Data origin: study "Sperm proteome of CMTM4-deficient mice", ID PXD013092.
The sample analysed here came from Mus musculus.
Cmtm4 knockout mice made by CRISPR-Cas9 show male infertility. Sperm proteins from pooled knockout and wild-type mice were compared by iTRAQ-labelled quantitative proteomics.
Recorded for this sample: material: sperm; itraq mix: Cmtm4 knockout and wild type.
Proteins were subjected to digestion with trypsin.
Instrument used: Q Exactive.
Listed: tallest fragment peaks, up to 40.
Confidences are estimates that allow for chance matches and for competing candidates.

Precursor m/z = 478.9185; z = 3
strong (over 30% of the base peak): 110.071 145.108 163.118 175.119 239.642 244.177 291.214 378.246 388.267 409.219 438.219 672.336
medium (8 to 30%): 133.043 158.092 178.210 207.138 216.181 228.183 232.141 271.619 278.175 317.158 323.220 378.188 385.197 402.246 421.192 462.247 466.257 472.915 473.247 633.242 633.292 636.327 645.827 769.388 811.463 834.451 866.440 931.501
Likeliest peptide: (itraq4)-K(itraq4)QQEEEAER
Confidence: 0.90
Other candidates: nothing close
Calculated monoisotopic mass: 1433.7354 Da
Mass error: -1.2 ppm
Share of listed intensity explained: 21%
Bond coverage: 3 of 8
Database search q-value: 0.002
Measured neutral mass: 1433.734 Da
Fragment annotation: {"145.108": "cleaved tag", "158.092": "y1-NH3", "175.119": "y1", "466.257": "b5++", "472.915": "precursor-H2O+++", "473.247": "precursor-NH3+++", "633.292": "y5", "931.501": "b5"}